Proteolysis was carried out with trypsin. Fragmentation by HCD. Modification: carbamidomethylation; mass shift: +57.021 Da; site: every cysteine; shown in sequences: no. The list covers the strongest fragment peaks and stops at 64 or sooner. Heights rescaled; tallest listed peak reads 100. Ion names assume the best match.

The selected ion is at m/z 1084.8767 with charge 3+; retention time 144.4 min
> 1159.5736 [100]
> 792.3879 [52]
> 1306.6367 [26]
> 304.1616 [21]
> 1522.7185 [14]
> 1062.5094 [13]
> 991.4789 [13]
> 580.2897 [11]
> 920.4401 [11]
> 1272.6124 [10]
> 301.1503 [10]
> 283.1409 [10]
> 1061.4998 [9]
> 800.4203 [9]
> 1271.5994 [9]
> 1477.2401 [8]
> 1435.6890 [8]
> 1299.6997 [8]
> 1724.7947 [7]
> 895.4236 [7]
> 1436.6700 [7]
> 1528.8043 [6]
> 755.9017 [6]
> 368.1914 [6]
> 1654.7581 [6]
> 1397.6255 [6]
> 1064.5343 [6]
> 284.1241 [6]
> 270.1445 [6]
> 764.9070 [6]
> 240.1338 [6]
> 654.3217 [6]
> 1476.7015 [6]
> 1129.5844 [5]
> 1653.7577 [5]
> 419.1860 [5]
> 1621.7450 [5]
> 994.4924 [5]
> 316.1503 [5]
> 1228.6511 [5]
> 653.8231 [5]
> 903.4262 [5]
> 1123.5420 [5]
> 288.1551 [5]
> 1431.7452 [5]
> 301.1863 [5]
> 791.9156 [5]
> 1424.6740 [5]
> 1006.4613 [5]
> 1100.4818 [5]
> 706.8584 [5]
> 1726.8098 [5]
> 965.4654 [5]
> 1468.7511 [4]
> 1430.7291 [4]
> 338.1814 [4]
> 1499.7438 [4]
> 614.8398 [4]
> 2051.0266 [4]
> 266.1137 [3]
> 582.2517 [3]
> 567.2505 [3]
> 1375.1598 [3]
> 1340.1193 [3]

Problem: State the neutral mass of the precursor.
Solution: 3251.608 Da. Working: subtract the proton mass 1.00728 from the m/z, then multiply by 3.

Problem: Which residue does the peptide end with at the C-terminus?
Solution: Arginine, written R.

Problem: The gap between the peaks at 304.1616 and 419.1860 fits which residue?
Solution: A difference of 115.0244 is observed; it matches aspartate (D), residue mass 115.0269.

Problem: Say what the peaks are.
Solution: internal PAA at 240.1338; b2-H2O at 283.1409; b2-NH3 at 284.1241; b2 at 301.1503; y2 at 304.1616; internal IDS at 316.1503; internal PAAQ at 368.1914; y3 at 419.1860; y10 2+ at 580.2897; y4 at 582.2517; y11 2+ at 653.8231; y11 2+ iso1 at 654.3217; b12-NH3 2+ at 706.8584; b13-H2O 2+ at 755.9017; b13 2+ at 764.9070; b14-NH3 2+ at 791.9156; y6 at 792.3879; b14 2+ at 800.4203; y7-NH3 at 903.4262; y7 at 920.4401; b17-NH3 2+ at 965.4654; y8 at 991.4789; y9 at 1062.5094; y10 at 1159.5736; y11 at 1306.6367; y12 at 1435.6890; y13 at 1522.7185; b13 at 1528.8043; y14 at 1653.7577; y14 iso1 at 1654.7581; y15 at 1724.7947

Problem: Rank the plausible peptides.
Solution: [Carbamyl]-EKPLIQHPIDSQVAMSEFPAAQPLYDER
Reliability: almost certain, 99%